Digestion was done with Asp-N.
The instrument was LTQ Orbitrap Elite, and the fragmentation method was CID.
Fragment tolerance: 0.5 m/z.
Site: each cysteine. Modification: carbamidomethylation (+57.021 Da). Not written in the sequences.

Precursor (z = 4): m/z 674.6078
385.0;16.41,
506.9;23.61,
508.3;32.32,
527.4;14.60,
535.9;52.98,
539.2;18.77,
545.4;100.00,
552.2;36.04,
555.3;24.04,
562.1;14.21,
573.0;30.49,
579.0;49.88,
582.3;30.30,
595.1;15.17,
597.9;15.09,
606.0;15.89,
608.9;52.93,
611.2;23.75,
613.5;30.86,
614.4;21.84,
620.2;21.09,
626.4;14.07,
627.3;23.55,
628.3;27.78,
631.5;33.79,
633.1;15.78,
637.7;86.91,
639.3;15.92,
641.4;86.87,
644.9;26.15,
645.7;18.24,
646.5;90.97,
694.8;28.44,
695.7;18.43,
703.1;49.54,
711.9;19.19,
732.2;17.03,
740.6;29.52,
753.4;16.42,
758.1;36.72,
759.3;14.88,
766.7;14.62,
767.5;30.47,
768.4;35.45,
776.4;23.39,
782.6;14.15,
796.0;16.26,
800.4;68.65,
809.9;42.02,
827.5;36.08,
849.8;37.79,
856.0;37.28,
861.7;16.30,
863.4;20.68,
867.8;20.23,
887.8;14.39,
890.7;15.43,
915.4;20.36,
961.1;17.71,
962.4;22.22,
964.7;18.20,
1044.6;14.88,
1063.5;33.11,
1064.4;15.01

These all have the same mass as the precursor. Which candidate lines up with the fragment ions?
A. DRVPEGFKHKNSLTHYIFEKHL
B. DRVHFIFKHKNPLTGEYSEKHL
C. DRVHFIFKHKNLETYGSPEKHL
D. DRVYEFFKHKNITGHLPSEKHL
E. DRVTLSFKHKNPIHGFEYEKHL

Answer B: DRVHFIFKHKNPLTGEYSEKHL. The counts of b and y ions that match are 5 for A, 21 for B, 14 for C, 5 for D and 4 for E.

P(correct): 0.99
Peak labels: b4+ at 508.3 | b13+++ at 545.4 | b14+++ at 579.0 | y5+ at 613.5 | y11++ at 637.7 | b11++ at 711.9 | b19+++ at 767.5 | b6+ at 768.4 | y6+ at 776.4 | b20+++ at 809.9 | b14++ at 867.8 | b7+ at 915.4 | y8+ at 962.4 | y16++ at 964.7 | y9+ at 1063.5 | y9+ 13C at 1064.4